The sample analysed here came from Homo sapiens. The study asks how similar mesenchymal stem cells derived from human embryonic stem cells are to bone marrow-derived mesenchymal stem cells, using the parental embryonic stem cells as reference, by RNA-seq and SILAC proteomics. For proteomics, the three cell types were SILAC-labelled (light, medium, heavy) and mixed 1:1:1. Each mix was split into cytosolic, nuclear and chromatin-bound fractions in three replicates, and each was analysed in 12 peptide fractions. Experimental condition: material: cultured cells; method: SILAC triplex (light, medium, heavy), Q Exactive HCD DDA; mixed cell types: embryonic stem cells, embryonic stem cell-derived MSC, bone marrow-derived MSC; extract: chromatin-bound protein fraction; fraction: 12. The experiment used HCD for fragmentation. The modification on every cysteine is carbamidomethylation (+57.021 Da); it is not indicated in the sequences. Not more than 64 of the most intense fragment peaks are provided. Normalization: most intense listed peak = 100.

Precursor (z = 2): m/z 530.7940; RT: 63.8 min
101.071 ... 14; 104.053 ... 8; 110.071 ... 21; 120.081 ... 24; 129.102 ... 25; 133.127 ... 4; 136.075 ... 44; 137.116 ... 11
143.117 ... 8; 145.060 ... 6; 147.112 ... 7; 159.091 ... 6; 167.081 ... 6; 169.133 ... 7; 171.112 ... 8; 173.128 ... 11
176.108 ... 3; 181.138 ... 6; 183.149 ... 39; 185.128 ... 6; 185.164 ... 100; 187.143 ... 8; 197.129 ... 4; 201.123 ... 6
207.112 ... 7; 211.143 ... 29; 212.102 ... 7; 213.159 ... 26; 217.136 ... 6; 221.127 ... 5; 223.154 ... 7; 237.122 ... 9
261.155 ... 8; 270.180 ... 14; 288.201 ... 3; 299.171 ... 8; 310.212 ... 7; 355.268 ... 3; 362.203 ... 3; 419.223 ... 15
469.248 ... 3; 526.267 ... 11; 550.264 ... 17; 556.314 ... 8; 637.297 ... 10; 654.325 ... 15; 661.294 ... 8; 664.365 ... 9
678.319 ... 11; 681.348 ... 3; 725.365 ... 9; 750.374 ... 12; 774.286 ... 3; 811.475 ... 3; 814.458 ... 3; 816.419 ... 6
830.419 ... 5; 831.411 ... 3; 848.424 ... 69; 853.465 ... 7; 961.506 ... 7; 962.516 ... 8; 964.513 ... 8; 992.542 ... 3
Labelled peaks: 147.112 y1 +K, 261.155 y2 +N, 362.203 y3 +T, 419.223 y4 +G, 550.264 y5 +M, 678.319 y6 +Q, 848.424 y8 +GL, 961.506 y9 +I, 213.159 b2 +VI, 270.180 b3 +G, 129.102 y1-H2O, 661.294 y6-NH3, 830.419 y8-H2O, 185.164 a2, 299.171 int GLQ, 101.071 immonium Q, 104.053 immonium M, 962.516 y9 isotope
Suggested sequence: VIGLQMGTNK
Match probability: 99%
Modifications: none; Monoisotopic mass: 1059.5747 Da; Error: -1.1 ppm; Observed mass: 1059.573 Da